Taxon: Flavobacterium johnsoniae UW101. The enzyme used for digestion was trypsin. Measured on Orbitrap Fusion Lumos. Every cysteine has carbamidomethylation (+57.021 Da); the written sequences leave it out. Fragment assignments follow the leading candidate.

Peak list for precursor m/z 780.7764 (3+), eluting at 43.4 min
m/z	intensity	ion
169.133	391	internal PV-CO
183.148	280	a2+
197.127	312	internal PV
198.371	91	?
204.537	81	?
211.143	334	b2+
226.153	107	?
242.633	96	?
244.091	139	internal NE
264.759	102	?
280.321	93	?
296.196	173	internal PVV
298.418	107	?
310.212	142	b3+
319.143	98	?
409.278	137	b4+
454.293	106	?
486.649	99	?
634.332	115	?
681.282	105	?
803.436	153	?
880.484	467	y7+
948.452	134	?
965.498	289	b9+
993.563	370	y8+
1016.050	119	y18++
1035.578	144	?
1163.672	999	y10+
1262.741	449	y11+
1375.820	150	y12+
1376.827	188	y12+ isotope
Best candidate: LPVVNAQNELVGLITFRDITK
ID confidence: fairly high, 90%
Precursor error: -5.9 ppm | Matched intensity: 75% | From protein: Inosine-5'-monophosphate dehydrogenase (guaB, A5FHS6) | Residues: 186-206 | Protein's organism: Flavobacterium johnsoniae | Residues the ladder does not order: L1-P2, N5-E9, G12-L13, T15-K21